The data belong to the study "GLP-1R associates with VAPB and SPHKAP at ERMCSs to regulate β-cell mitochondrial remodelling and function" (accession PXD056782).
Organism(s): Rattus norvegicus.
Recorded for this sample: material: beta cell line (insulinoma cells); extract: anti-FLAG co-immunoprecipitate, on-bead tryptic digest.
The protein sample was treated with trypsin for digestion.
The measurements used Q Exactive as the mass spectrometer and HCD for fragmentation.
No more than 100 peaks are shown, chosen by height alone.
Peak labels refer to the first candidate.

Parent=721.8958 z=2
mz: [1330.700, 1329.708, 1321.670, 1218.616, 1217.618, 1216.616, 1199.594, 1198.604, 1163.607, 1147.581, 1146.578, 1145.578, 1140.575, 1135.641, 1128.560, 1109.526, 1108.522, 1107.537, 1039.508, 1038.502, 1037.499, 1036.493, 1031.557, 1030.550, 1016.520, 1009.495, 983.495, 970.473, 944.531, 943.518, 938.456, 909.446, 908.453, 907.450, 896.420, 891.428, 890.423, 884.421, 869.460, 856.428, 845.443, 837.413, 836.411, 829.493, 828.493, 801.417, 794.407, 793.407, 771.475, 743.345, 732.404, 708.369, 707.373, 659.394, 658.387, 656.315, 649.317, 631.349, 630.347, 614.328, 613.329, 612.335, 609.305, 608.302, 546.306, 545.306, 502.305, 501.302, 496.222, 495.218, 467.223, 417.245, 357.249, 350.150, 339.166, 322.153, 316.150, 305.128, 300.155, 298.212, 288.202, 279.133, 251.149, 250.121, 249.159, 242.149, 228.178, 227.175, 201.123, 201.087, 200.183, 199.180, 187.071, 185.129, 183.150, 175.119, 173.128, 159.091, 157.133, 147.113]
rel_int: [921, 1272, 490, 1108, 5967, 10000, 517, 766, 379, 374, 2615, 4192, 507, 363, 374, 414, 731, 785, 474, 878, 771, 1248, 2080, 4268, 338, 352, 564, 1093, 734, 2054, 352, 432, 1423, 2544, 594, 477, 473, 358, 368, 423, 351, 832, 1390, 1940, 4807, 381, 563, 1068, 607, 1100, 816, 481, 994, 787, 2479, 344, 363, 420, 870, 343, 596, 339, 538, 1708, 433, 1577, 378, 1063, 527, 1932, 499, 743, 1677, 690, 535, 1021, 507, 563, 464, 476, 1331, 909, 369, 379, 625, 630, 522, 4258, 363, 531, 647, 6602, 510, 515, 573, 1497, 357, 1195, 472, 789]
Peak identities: 175.119 is y1 | 288.202 is y2 | 417.245 is y3 | 545.306 is y4 | 658.387 is y5 | 771.475 is y6 | 828.493 is y7 | 943.518 is y8 | 1030.550 is y9 | 1145.578 is y10 | 1216.616 is y11 | 1329.708 is y12 | 227.175 is b2 | 298.212 is b3 | 1128.560 is y10-17 | 1198.604 is y11-18 | 199.180 is a2 | 157.133 is internal LA-28 | 185.129 is internal LA | 187.071 is internal AD | 242.149 is internal LQ | 300.155 is internal LAD | 200.183 is a2 iso1 | 228.178 is b2 iso1 | 546.306 is y4 iso1 | 659.394 is y5 iso1 | 829.493 is y7 iso1 | 1031.557 is y9 iso1 | 1146.578 is y10 iso1 | 1147.581 is y10 iso2 | 1217.618 is y11 iso1 | 1218.616 is y11 iso2
Leading candidate: ILADSDGLLQELR [0.99]
Modifications: none
Chemical formula: C62H107N17O22
Intensity explained: 58%
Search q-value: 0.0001
Observed mass: 1441.777 Da